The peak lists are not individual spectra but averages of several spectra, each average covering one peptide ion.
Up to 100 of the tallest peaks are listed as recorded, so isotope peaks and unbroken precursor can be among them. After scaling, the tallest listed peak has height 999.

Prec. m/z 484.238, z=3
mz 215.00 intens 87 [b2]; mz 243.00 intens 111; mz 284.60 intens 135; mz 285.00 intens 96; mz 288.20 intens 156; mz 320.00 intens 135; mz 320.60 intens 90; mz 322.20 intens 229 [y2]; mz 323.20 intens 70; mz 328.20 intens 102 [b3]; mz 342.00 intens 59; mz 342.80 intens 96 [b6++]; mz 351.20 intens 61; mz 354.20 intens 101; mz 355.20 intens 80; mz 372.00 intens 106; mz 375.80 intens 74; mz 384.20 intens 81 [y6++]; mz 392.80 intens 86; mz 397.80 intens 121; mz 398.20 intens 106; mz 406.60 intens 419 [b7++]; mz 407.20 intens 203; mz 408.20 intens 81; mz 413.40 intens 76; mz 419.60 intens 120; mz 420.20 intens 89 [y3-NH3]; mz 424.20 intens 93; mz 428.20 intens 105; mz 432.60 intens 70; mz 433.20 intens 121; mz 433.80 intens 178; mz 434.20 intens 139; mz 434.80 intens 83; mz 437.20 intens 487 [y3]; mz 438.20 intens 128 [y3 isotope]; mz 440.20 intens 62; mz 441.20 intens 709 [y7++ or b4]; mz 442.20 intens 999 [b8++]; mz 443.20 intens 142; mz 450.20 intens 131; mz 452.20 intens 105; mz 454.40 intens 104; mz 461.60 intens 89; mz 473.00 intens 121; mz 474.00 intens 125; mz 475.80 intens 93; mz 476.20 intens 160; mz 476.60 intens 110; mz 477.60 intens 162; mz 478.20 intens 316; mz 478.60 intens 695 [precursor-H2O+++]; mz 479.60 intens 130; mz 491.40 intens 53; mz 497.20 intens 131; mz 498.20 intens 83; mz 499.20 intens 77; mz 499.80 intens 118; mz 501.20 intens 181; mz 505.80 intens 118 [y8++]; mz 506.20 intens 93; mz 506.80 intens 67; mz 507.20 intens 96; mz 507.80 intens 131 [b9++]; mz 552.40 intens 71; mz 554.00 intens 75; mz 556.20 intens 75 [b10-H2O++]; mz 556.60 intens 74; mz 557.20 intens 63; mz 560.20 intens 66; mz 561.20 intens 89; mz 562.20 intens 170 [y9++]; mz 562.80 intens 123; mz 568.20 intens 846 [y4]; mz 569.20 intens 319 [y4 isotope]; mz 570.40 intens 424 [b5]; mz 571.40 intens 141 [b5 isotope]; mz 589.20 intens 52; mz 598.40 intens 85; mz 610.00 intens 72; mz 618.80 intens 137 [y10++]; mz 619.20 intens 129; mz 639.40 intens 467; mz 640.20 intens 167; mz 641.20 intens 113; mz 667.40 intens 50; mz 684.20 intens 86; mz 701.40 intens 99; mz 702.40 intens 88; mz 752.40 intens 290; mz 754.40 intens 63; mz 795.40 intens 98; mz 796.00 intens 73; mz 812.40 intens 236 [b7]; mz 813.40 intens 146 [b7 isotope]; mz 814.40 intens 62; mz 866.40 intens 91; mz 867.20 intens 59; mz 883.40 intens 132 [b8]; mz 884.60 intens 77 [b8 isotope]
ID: VDILENQAMDFR (0.99)
Modifications: none
Chemical formula: C62H99N17O21S
Intensity explained: 46%
Backbone bonds with an ion: 9 of 11
Stretches of unproven order: V1-D2, F11-R12

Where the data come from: The specimen is from Danio rerio. The data were collected using CID fragmentation. Expect fragment mass errors of up to 0.5 m/z.